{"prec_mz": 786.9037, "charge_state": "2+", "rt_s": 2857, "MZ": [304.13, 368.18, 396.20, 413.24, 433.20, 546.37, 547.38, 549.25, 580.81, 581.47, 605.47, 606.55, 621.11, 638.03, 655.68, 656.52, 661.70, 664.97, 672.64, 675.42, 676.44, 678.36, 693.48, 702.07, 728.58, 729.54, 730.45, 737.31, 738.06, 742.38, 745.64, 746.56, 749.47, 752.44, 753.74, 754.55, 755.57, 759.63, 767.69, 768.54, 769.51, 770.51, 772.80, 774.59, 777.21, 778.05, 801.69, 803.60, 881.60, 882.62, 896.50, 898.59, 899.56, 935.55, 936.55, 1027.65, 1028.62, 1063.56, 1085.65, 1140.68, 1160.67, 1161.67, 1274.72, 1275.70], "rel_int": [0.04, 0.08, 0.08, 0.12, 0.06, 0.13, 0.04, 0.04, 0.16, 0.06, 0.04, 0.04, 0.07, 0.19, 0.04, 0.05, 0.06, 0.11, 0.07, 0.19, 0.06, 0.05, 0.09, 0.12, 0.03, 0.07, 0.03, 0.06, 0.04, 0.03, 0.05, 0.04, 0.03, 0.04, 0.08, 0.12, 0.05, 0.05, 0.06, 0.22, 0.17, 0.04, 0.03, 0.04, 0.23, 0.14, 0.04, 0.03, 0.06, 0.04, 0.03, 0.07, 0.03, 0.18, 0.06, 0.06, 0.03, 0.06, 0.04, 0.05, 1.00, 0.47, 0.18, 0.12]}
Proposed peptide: VAGANPQFLEIEER, secure
Modifications: none; Formula: C69H109N19O23; Calculated monoisotopic mass: 1571.7944 Da; Explained intensity: 58%
Peaks accounted for: {"304.13": "y2", "433.20": "y3", "546.37": "y4", "675.42": "y5", "935.55": "y7", "1063.56": "y8", "1160.67": "y9", "580.81": "y9^2", "1274.72": "y10", "638.03": "y10^2", "702.07": "y12^2", "413.24": "b5", "898.59": "b9", "1027.65": "b10", "1140.68": "b11", "396.20": "b5-NH3", "881.60": "b9-NH3", "547.38": "y4 iso1", "676.44": "y5 iso1", "882.62": "b9-NH3 iso1", "899.56": "b9 iso1", "936.55": "y7 iso1", "1028.62": "b10 iso1", "1161.67": "y9 iso1", "1275.70": "y10 iso1"}

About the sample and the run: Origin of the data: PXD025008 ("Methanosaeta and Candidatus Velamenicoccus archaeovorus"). Experimental condition: run type: fraction series; organism: Methanosaeta and Candidatus Velamenicoccus archaeovorus (enrichment culture); material: cells; medium: methanogenic medium with limonene as carbon source; fraction: gel slice 10. Protein digestion was performed with trypsin. Run on LTQ Orbitrap Velos, fragmented with CID. Expect fragment mass errors of up to 0.5 m/z.